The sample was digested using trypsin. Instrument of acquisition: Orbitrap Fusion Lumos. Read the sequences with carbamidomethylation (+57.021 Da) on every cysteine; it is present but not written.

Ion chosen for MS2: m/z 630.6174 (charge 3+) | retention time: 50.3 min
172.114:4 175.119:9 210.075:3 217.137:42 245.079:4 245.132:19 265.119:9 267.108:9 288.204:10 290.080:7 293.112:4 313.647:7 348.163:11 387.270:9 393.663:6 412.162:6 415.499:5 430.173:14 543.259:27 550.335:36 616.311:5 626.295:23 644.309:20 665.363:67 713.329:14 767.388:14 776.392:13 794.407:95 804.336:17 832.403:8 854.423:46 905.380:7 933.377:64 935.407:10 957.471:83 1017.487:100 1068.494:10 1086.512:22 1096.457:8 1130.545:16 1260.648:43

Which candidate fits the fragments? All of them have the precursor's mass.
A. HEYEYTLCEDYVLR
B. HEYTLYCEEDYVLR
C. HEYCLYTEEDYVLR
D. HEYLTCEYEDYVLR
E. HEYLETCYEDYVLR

D (HEYLTCEYEDYVLR).

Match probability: 99%
Peak annotations: {"y1": 175.119, "int ED": 245.079, "int EY-28": 265.119, "b2": 267.108, "y2": 288.204, "int CE": 290.080, "int EY": 293.112, "b5-18^2": 313.647, "y3": 387.270, "b6-18^2": 393.663, "b3-18": 412.162, "b3": 430.173, "b4": 543.259, "y4": 550.335, "a5": 616.311, "b5-18": 626.295, "b5": 644.309, "y5": 665.363, "y6-18": 776.392, "y6": 794.407, "b6": 804.336, "a7": 905.380, "b7": 933.377, "y7": 957.471, "y8-18": 1068.494, "y8": 1086.512}